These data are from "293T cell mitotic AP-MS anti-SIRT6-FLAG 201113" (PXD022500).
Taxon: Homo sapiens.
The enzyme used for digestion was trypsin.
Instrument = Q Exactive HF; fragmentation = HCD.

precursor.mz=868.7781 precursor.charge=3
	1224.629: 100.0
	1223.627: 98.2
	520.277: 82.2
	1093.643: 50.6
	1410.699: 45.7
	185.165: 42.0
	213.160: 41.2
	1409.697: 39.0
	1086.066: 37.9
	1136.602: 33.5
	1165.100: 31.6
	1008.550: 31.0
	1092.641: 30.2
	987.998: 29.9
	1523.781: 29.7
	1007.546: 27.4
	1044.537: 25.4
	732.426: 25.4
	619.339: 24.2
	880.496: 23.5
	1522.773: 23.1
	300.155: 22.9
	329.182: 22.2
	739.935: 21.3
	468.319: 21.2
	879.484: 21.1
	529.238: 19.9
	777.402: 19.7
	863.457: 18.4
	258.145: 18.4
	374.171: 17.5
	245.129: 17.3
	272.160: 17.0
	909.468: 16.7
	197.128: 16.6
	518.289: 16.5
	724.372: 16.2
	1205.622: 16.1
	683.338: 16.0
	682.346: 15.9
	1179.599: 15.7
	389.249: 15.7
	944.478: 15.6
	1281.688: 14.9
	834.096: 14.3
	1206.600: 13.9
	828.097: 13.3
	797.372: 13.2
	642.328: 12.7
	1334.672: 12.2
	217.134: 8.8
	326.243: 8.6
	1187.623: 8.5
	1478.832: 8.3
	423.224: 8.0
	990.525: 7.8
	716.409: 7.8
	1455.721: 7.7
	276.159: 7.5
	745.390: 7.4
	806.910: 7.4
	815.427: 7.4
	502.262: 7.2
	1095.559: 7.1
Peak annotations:
  276.159 y2
  423.224 y3
  520.277 y4
  683.338 y5
  797.372 y6
  1179.599 y10
  944.478 y15^2+
  987.998 y16^2+
  1044.537 y17^2+
  1522.773 b13
  1165.100 b20^2+
  258.145 y2-H2O
  502.262 y4-H2O
  724.372 y12-NH3^2+
  1086.066 y18-H2O^2+
  329.182 internal TIN
  374.171 internal PFE
  1523.781 b13 isotope
Best match: GLGM[Carbamidomethyl]TLSYLFREPATINYPFEK (confidence 15%); [Carbamidomethyl]-GLGMTLSYLFREPATINYPFEK (confidence 15%); something unlisted (confidence 70%)
Observed mass: 2603.312 Da